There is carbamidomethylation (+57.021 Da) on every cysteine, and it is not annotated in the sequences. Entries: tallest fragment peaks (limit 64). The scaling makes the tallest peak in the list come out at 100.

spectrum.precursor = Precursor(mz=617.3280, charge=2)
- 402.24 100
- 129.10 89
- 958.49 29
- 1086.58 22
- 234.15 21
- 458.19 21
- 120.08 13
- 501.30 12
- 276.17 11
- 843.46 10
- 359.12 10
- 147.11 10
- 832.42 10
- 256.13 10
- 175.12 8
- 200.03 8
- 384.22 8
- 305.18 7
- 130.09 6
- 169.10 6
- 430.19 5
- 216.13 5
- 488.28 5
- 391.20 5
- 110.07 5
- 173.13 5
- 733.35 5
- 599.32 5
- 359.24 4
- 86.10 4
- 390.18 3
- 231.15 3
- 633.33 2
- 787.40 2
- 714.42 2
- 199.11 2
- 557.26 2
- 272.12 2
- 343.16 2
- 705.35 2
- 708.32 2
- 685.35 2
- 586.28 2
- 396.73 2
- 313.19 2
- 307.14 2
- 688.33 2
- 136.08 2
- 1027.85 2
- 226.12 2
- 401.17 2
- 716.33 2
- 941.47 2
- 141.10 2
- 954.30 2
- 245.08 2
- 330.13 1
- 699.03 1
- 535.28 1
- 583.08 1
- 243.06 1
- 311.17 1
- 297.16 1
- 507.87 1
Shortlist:
1) FKDENVVPASK, probability 99%
Modified residues: none
Chemical formula: C55H88N14O18
Calculated monoisotopic mass: 1232.6401 Da
Precursor error: +1.1 ppm
Intensity explained: 81%
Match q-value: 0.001
Peptide ends: one end was not made by the enzyme
Residues whose order the peaks leave open: N5-V6
Peak labels: 120.08: imm(F), 129.10: y1-H2O, 130.09: y1-NH3, 141.10: internal PA-CO, 147.11: y1, 169.10: internal PA, 216.13: y2-H2O, 234.15: y2, 245.08: internal DE, 256.13: internal PAS, 276.17: b2, 305.18: y3, 313.19: internal NVV, 343.16: internal ENV, 359.12: internal DEN, 384.22: y4-H2O, 391.20: b3, 402.24: y4, 458.19: internal DENV, 501.30: y5, 535.28: y10-NH3 2+, 705.35: a6, 714.42: y7, 716.33: b6-NH3, 733.35: b6, 832.42: b7, 843.46: y8, 958.49: y9, 1086.58: y10

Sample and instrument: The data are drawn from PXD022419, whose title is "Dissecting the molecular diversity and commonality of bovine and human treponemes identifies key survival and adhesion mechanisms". Proteins were subjected to digestion with trypsin. The instrument was Q Exactive.